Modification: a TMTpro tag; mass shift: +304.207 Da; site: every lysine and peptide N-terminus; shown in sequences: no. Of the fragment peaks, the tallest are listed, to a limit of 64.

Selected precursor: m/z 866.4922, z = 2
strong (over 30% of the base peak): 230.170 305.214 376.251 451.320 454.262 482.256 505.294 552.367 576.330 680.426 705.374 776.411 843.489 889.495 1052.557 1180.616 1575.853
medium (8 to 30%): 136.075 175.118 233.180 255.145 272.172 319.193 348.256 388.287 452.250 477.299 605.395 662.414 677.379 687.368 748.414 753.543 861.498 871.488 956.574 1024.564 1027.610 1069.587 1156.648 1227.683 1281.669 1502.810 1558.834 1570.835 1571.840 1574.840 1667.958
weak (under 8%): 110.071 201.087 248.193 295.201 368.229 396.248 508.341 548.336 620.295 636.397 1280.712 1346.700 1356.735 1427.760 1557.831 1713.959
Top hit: AEAEALYQTK
Confidence in the match: 99%
Modifications: only the fixed ones
Precursor error: -0.1 ppm
Cleavages seen: 9 of 9
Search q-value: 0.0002
Measured neutral mass: 1730.970 Da
Residues the ladder does not order: none
Peak annotations:
136.075,imm. Y
201.087,internal EA
305.214,intact tag
348.256,a1+
376.251,b1+
451.320,y1+
477.299,a2+
505.294,b2+
548.336,a3+
552.367,y2+
576.330,b3+
662.414,y3-H2O+
677.379,a4+
680.426,y3+
687.368,b4-H2O+
705.374,b4+
748.414,a5+
776.411,b5+
843.489,y4+
861.498,a6+
871.488,b6-H2O+
889.495,b6+
956.574,y5+
1024.564,a7+
1027.610,y6+
1052.557,b7+
1156.648,y7+
1180.616,b8+
1227.683,y8+
1281.669,b9+
1356.735,y9+

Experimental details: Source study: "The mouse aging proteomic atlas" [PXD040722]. Sample from Mus musculus. Cleavage enzyme: trypsin. What were the spectra measured on? Orbitrap Fusion Lumos.